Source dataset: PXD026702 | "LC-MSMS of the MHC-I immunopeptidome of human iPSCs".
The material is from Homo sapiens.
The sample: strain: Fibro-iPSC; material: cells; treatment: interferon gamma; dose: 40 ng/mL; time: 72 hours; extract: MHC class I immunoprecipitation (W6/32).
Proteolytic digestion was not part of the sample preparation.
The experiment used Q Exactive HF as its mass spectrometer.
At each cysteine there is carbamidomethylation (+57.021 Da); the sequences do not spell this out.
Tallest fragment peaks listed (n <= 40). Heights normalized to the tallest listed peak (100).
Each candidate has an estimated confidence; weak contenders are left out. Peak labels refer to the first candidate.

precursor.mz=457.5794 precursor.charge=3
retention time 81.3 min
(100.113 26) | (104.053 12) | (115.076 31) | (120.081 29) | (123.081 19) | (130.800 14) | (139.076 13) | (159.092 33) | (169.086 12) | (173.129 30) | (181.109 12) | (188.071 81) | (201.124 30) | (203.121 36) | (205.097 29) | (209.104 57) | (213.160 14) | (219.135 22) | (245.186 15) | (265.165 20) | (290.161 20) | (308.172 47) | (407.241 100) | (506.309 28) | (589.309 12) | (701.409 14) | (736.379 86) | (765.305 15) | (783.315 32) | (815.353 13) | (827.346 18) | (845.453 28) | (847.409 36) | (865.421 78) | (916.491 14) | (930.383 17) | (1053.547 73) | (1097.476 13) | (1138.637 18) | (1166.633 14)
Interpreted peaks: 120.081 (Imm-F); 159.092 (Imm-W); 181.109 (a2+); 205.097 (y1+); 209.104 (b2+); 290.161 (b3-H2O+); 308.172 (b3+); 407.241 (b4+); 506.309 (b5+); 589.309 (y4+); 736.379 (y5+); 847.409 (y6-H2O+); 865.421 (y6+); 1053.547 (b9+); 1138.637 (a10+); 1166.633 (b10+)
Best hit: HAVVVEFRDLW (confidence 0.99)
PTMs: none | Elemental formula: C65H95N17O16 | Calculated monoisotopic mass: 1369.7143 Da | Error: +1.5 ppm | Intensity explained: 55% | Cleavages seen: 8 of 10 | From protein: Protein arginine N-methyltransferase 7 (PRMT7, Q9NVM4) | Location: 518-528 | Species: Homo sapiens | Observed mass: 1369.716 Da | Residues the ladder does not order: H1-A2, R8-D9